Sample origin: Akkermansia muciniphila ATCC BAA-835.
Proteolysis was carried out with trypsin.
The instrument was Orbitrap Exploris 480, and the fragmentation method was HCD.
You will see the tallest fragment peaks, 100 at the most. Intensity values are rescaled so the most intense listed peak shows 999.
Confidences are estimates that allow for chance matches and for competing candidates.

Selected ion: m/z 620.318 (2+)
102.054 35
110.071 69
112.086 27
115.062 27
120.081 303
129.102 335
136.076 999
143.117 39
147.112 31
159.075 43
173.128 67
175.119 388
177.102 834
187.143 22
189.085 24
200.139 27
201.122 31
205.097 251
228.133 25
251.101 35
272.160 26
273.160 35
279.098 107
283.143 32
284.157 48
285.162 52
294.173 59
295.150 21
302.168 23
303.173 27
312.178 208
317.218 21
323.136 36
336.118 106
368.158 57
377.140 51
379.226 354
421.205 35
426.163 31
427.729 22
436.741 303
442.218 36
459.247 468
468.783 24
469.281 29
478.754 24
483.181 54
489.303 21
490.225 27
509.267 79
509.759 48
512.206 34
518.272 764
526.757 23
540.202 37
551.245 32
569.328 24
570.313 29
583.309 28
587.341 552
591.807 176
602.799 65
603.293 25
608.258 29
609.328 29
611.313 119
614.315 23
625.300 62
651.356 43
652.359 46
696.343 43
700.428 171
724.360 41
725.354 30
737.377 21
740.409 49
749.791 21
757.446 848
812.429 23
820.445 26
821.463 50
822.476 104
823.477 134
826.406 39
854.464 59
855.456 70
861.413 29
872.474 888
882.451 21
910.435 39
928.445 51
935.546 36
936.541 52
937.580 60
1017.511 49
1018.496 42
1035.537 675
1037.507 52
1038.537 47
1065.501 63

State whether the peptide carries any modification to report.
None to report.

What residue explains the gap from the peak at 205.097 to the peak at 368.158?
For a gap of 163.061, the match is tyrosine (Y), with residue mass 163.063.

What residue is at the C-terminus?
Arginine (R)

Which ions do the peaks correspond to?
175.119 y1, 312.178 y2, 459.247 y3, 587.341 y4, 700.428 y5, 757.446 y6, 379.226 y6^2, 872.474 y7, 436.741 y7^2, 1035.537 y8, 518.272 y8^2, 591.807 y9^2, 205.097 b2, 368.158 b3, 295.150 y2-NH3, 442.218 y3-NH3, 569.328 y4-H2O, 570.313 y4-NH3, 854.464 y7-H2O, 509.267 y8-H2O^2, 509.759 y8-NH3^2, 177.102 a2, 611.313 p-H2O^2, 251.101 int(YD-CO), 279.098 int(YD), 336.118 int(YDG), 426.163 int(FYD), 110.071 immonium H, 112.086 immonium R-NH3, 120.081 immonium F, 136.076 immonium Y

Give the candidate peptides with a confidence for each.
GFYDGLKFHR
Match confidence: almost certain

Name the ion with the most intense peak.
For m/z 136.076, the assignment is immonium Y: the immonium ion of tyrosine.

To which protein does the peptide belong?
Peptidyl-prolyl cis-trans isomerase (Amuc_1026, B2UQW7), residues 39 to 48.